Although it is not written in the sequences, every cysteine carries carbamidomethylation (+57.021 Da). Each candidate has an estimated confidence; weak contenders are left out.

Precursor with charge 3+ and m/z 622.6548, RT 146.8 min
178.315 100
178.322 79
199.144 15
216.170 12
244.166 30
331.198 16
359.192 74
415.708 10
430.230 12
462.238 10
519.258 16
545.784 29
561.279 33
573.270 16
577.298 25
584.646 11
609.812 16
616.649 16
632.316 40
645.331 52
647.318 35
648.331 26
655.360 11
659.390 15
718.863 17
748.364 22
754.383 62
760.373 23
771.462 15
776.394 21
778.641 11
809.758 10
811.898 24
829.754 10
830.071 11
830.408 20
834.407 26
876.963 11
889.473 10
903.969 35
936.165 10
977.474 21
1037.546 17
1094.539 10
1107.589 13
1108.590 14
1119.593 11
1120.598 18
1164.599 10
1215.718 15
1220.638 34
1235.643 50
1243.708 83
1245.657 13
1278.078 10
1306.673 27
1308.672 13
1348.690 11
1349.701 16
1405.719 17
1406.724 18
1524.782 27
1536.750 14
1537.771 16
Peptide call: VVDMGAGTVFLQAFADPK, probability 0.99
Modifications: none
Molecular formula: C85H132N20O25S
Calculated mass: 1864.9393 Da
Precursor mass error: +1.7 ppm
Bond coverage: 15 of 17
Measured neutral mass: 1864.943 Da
Order not fixed by the main ion series: P17-K18
Interpreted peaks: [(199.14, "b2"), (216.17, "c2"), (244.17, "y2"), (331.20, "c3"), (359.19, "y3"), (430.23, "y4"), (462.24, "c4"), (519.26, "c5"), (561.28, "z5"), (573.27, "b6"), (577.30, "y5"), (616.65, "prec-H2O(3+)"), (632.32, "z6"), (647.32, "c7"), (648.33, "y6"), (748.36, "c8"), (760.37, "z7"), (776.39, "y7"), (830.41, "b9"), (834.41, "y16(2+)"), (889.47, "y8"), (977.47, "b10"), (1107.59, "c11"), (1108.59, "c11 isotope"), (1119.59, "z10"), (1120.60, "z10+H"), (1220.64, "z11"), (1235.64, "c12"), (1306.67, "c13"), (1348.69, "z13"), (1349.70, "z13+H"), (1405.72, "z14"), (1406.72, "z14+H"), (1524.78, "c15"), (1536.75, "z15"), (1537.77, "z15+H")]

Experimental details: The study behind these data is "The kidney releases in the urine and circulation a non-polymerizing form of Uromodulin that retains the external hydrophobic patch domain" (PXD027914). Recorded for this sample: organism: Homo sapiens; method: Orbitrap Fusion Lumos, trypsin digest, EThcD. The protease used was trypsin. Ions fragmented via EThcD.